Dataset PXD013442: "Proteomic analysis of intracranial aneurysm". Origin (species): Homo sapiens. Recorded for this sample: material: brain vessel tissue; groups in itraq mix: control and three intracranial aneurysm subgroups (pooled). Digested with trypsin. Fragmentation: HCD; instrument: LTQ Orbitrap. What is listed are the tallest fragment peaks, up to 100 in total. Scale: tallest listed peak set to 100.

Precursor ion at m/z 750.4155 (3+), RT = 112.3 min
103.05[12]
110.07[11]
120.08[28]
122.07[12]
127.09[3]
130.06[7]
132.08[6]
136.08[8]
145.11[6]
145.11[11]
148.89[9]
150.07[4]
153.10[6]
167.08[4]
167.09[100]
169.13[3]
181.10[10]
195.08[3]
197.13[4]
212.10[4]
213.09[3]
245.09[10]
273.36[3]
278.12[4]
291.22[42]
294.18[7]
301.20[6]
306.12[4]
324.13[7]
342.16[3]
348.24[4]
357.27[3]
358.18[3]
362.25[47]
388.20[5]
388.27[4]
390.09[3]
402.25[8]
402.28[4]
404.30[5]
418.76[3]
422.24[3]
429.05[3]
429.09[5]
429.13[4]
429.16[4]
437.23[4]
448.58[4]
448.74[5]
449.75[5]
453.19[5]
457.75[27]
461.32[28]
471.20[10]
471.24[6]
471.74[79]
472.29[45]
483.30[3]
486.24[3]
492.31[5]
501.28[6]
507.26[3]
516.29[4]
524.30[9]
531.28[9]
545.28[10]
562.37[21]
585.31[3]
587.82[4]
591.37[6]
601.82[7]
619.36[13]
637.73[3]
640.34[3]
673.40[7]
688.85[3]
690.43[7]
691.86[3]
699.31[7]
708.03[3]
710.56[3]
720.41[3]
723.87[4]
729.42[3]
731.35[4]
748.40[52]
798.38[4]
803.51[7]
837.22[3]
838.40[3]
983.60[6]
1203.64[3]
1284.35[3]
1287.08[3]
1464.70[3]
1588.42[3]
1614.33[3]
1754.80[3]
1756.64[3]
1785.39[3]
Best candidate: [iTRAQ4plex]-VLDFEH[Carbamidomethyl]FLPM[Oxidation]LQTVAK[iTRAQ4plex] (prob. 0.65); alternatively [iTRAQ4plex]-VLDFEH[Carbamidomethyl]FLP[Oxidation]MLQTVAK[iTRAQ4plex] (prob. 0.10)
Localization is not certain.
Fragment assignments (best match):
mz,ion
110.07,imm H
120.08,imm F
245.09,internal PM[Oxidation]
291.22,y1
306.12,internal EH[Carbamidomethyl]-H2O
324.13,internal EH[Carbamidomethyl]
342.16,internal H[Carbamidomethyl]F
357.27,b2
358.18,internal LPM[Oxidation]
362.25,y2
453.19,internal FEH[Carbamidomethyl]-H2O
461.32,y3
471.20,internal FEH[Carbamidomethyl]
471.74,b6++
472.29,b3
486.24,internal PM[Oxidation]LQ
492.31,y8-CH4SO++
524.30,y8++
545.28,b7++
562.37,y4
591.37,a4
601.82,b8++
619.36,b4
673.40,y5-NH3
690.43,y5
720.41,a5
723.87,b10++
748.40,b5
803.51,y6
983.60,y8-CH4SO